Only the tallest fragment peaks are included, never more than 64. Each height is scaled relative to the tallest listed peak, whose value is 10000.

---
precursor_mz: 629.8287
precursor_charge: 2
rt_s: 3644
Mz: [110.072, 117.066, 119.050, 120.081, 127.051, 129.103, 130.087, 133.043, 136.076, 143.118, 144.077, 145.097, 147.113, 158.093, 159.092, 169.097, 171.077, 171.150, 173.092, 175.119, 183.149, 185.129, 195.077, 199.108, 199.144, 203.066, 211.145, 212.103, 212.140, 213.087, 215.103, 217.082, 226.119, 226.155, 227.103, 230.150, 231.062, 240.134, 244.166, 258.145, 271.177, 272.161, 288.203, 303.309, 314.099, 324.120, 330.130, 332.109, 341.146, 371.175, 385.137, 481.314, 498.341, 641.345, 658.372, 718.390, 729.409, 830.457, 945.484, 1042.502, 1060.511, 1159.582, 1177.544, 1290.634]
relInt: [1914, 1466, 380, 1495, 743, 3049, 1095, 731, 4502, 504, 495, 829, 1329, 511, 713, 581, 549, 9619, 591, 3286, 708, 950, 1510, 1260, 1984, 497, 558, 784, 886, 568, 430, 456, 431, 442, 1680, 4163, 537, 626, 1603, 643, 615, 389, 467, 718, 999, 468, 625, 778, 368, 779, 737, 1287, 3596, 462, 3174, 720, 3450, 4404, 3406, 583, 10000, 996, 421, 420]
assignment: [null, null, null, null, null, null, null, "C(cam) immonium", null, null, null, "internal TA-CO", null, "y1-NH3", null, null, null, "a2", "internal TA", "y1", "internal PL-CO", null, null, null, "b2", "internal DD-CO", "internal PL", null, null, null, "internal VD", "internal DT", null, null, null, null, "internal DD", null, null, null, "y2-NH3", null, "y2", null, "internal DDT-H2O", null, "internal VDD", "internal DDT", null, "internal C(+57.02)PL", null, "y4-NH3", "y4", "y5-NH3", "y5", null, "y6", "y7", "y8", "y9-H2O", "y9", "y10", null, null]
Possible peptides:
1) VVDDTAC(+57.02)PLLR (0.99)
Elemental formula: C53H91N15O18S | Precursor error: +3.3 ppm | Bonds covered: 9 of 10 | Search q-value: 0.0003 | Protein match: Choline transporter-like protein 2 (Slc44a2, Q8BY89) | Protein positions: 395-405 | Organism: Mus musculus | Neutral mass: 1257.643 Da | Order not fixed by the main ion series: P8-L9

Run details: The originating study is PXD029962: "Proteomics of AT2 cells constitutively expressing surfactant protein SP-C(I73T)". Species sampled: Mus musculus. Sample conditions: strain: C57BL/6J; material: isolated lung alveolar type 2 cells; genotype: Sftpc I73T knock-in (I73T/CreERT). Enzyme used for proteolysis: trypsin. Fragmentation by HCD; spectra measured on Q Exactive HF.